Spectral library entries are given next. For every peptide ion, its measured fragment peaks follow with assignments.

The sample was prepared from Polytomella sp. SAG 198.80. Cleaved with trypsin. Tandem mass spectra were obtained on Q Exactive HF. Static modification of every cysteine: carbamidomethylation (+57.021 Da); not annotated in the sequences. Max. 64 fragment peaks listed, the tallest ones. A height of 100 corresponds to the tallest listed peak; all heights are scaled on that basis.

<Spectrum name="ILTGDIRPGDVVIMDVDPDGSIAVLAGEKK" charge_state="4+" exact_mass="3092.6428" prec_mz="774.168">
<peak_mz>199.180 227.175 461.169 461.273 505.764 532.311 539.289 562.310 583.220 609.847 632.304 638.359 642.860 645.392 696.305 698.300 700.367 731.373 733.372 744.455 758.859 789.407 793.403 799.505 801.422 807.418 812.390 815.493 827.383 832.415 847.390 850.502 879.427 896.432 897.422 909.486 911.452 918.480 926.481 928.573 982.503 991.000 1010.518 1024.514 1038.541 1039.548 1067.527 1072.634 1083.641 1105.620 1123.606 1137.615 1153.554 1187.646 1208.688 1236.674 1255.612 1270.630 1284.710 1310.668 1352.657 1369.662 1399.723 1583.761</peak_mz>
<ab>6.6 3.5 3.7 4.9 3.1 7.7 3.4 3.5 5.2 4.8 7.3 3.6 30.2 14.3 14.9 4.5 7.2 4.2 3.0 5.2 3.4 4.2 4.4 3.1 5.8 3.1 9.8 21.8 3.1 11.5 3.6 3.2 3.1 7.5 12.6 8.7 18.0 3.6 3.8 12.5 11.0 5.3 47.6 4.0 11.6 16.1 4.3 25.3 5.4 4.4 27.9 7.6 13.6 12.8 5.0 23.3 5.8 6.0 100.0 11.3 21.2 21.2 21.9 27.0</ab>
<assignment>"a2" "b2" "int. MDVD" "y4" "" "y5" "" "" "" "b12-H2O²⁺" "" "" "y13²⁺" "y6" "" "" "y14²⁺" "" "" "y7" "" "b15-H2O²⁺" "" "" "" "y16²⁺" "" "y8" "" "" "" "" "" "" "" "" "" "" "" "y9" "" "" "" "" "b10" "" "" "y11" "" "" "" "b11" "" "y12" "a12" "b12" "" "" "y13" "" "" "" "y14" ""</assignment>
</Spectrum>
Assignment confidence: 99%

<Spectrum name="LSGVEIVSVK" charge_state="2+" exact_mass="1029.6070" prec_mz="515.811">
<peak_mz>120.081 129.102 136.076 147.113 171.149 173.129 175.119 182.081 185.165 199.144 201.124 213.159 214.118 215.140 240.134 286.139 288.203 305.182 313.187 329.218 333.213 342.204 346.174 355.162 373.172 385.220 393.210 399.224 402.246 404.249 411.223 426.272 428.731 432.281 454.229 458.257 466.248 468.245 472.238 486.253 498.297 510.289 518.293 525.342 539.304 543.285 545.370 550.292 567.313 585.319 617.361 636.358 651.821 654.339 656.392 674.407 693.377 716.429 720.370 737.402 773.478 830.504 917.527 931.478</peak_mz>
<ab>13.6 8.8 3.3 3.8 13.4 10.6 5.0 5.2 4.6 11.4 9.9 3.8 4.6 4.5 6.5 10.4 23.5 4.7 6.2 3.6 20.3 3.7 4.7 3.5 11.6 4.1 3.7 8.4 5.4 5.5 7.0 3.3 8.7 17.5 6.5 5.3 3.7 6.7 4.8 12.2 4.5 3.2 11.1 4.2 10.8 5.0 16.8 4.6 8.6 9.0 33.8 66.8 6.1 6.8 8.5 52.0 4.9 16.9 4.9 32.7 9.8 91.8 100.0 23.7</ab>
<assignment>"" "y1-H2O" "" "y1" "" "a2" "" "" "int. IV-CO" "" "b2" "int. IV" "" "" "b3-H2O" "int. GVE" "" "" "" "" "y3" "int. VEI" "" "" "int. SGVE" "" "" "int. GVEI" "" "" "" "" "" "y4" "" "" "" "b5-H2O" "" "b5" "" "" "" "" "" "" "y5" "" "" "" "" "" "" "" "y6-H2O" "y6" "" "" "" "" "y7" "y8" "y9" ""</assignment>
</Spectrum>
Assignment confidence: 99%